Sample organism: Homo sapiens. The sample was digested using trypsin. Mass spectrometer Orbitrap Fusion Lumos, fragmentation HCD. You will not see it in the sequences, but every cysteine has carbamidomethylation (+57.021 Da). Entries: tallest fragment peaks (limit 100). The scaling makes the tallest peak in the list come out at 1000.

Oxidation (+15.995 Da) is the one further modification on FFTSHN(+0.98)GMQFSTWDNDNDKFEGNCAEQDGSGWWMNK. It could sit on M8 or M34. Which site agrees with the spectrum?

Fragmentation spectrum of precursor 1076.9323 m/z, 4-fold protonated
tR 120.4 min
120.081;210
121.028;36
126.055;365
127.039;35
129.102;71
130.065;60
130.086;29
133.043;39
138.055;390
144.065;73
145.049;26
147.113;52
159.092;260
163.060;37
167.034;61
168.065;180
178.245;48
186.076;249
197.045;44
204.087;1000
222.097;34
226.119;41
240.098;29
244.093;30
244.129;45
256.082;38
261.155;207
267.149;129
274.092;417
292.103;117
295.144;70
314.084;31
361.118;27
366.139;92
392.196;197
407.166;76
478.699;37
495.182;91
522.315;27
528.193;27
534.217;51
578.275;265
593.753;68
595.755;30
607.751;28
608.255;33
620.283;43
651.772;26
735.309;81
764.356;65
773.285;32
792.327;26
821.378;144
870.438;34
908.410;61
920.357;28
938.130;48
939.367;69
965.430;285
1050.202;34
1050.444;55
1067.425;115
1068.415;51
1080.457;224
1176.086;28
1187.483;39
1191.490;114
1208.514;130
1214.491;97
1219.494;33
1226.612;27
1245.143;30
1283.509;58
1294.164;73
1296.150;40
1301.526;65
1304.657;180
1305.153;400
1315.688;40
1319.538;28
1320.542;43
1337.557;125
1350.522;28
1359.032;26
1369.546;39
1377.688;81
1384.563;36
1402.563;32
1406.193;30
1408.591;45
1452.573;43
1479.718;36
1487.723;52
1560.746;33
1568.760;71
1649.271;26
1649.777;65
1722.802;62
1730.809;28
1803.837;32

The site is M8, that is, FFTSHN(+0.98)GM(+15.99)QFSTWDNDNDKFEGNCAEQDGSGWWMNK. Placement on M8 fits y3 at 392.196, y4 at 578.275 and y8 at 965.430; placement on M34 does not.

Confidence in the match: very high, 98%
Fragment ions: imm(F) = 120.081 | y1-H2O = 129.102 | y1-NH3 = 130.086 | imm(C(cam)) = 133.043 | y1 = 147.113 | imm(W) = 159.092 | int. QD = 244.093 | y2-NH3 = 244.129 | y2 = 261.155 | a2 = 267.149 | b2 = 295.144 | int. CAE = 361.118 | y3 = 392.196 | b9++ = 534.217 | y4 = 578.275 | y10-H2O++ = 595.755 | b10++ = 607.751 | b10++ isotope = 608.255 | b5 = 620.283 | b6 = 735.309 | y5 = 764.356 | b7 = 792.327 | y6 = 821.378 | y7 = 908.410 | b8 = 939.367 | y8 = 965.430 | b9 = 1067.425 | y9 = 1080.457 | y10-NH3 = 1191.490 | y10 = 1208.514 | b10 = 1214.491 | b21++ = 1283.509 | b11 = 1301.526 | y11-H2O = 1319.538 | y11-NH3 = 1320.542 | y11 = 1337.557 | y23-NH3++ = 1350.522 | y23++ = 1359.032 | b12-H2O = 1384.563 | b12 = 1402.563 | y12 = 1408.591